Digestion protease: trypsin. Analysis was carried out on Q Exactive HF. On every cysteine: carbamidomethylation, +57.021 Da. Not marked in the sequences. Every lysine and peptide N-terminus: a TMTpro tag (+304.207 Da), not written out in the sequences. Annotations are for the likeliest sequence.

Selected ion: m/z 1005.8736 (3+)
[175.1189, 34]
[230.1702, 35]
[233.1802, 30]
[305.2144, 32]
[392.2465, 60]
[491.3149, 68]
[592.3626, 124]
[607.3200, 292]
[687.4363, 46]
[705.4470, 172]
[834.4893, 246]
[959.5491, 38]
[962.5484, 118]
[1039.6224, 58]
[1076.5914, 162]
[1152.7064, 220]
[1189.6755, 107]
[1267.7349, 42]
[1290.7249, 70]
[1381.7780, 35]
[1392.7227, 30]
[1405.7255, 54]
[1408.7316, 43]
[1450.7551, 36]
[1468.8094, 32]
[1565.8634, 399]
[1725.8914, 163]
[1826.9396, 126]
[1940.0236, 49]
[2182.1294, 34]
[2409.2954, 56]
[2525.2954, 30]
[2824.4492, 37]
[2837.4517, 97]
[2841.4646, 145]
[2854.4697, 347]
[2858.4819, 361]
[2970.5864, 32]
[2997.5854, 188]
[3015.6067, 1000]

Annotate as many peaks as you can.
175.1189 y1, 305.2144 cleaved tag, 392.2465 b1, 491.3149 b2, 592.3626 b3, 607.3200 y5, 687.4363 b4-H2O, 705.4470 b4, 834.4893 b5, 959.5491 internal-PSNDLK, 962.5484 b6, 1039.6224 y6, 1076.5914 b7, 1152.7064 y7, 1189.6755 b8, 1267.7349 y8, 1290.7249 b9, 1381.7780 y9, 1450.7551 b10, 1468.8094 y10, 1565.8634 y11, 1725.8914 y12, 1826.9396 y13, 1940.0236 y14, 2182.1294 y16, 2409.2954 b16, 2525.2954 y19, 2824.4492 b20-NH3, 3015.6067 precursor

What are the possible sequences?
SVTLEQNLTCPSNDLKPFTSR [secure]

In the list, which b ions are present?
b1, b2, b3, b4, b5, b6, b7, b8, b9, b10 and b16.

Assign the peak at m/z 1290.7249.
It is b9 at m/z 1290.7249: the first 9 residues (SVTLEQNLT), charge 1+.

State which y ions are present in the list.
y1, y5, y6, y7, y8, y9, y10, y11, y12, y13, y14, y16 and y19.

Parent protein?
Long-chain-fatty-acid--CoA ligase ACSBG1 (Acsbg1, Q924N5), residues 403 to 423.